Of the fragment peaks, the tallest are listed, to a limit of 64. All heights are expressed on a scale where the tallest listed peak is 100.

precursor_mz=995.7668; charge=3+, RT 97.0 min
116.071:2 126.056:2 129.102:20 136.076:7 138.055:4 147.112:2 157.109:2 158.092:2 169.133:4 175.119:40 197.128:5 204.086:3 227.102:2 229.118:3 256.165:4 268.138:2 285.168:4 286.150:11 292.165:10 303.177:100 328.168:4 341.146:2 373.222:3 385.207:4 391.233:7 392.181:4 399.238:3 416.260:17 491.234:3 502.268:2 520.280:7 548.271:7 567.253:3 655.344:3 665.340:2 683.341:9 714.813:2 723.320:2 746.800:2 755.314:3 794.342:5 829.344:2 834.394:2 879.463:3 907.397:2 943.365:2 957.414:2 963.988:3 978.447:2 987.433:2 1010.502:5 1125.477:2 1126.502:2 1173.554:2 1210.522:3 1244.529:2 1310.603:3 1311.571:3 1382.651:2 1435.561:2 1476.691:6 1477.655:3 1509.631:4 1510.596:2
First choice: YKVEYPVMYSTDPENGHM(+15.99)FNC(+47.98)IQR [80%]
Assignments: imm(Y) at 136.076 | y1-H2O at 157.109 | y1-NH3 at 158.092 | PV-CO internal at 169.133 | y1 at 175.119 | PV internal at 197.128 | PE internal at 227.102 | VE internal at 229.118 | y2-H2O at 285.168 | y2-NH3 at 286.150 | b2 at 292.165 | y2 at 303.177 | PVM internal at 328.168 | y5^2 at 341.146 | b3-H2O at 373.222 | b3 at 391.233 | VEY internal at 392.181 | y3-NH3 at 399.238 | y3 at 416.260 | YPVM internal at 491.234 | b4-H2O at 502.268 | b4 at 520.280 | y4 at 567.253 | a5 at 655.344 | b5-H2O at 665.340 | b5 at 683.341 | y12-CH4SO^2 at 723.320 | y12-NH3^2 at 746.800 | y12^2 at 755.314 | b7 at 879.463 | b8 at 1010.502 | b9 at 1173.554 | b12 at 1476.691 | y12 at 1509.631

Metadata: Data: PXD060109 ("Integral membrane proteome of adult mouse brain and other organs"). The sample comes from Mus musculus. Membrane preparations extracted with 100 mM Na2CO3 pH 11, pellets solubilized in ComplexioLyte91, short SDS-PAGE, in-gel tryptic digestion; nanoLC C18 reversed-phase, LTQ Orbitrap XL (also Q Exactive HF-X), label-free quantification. Sample details: genotype: wild type; material: heart; extract: integral membrane fraction (carbonate-extracted); time: adult. Enzymatic digestion was performed using trypsin.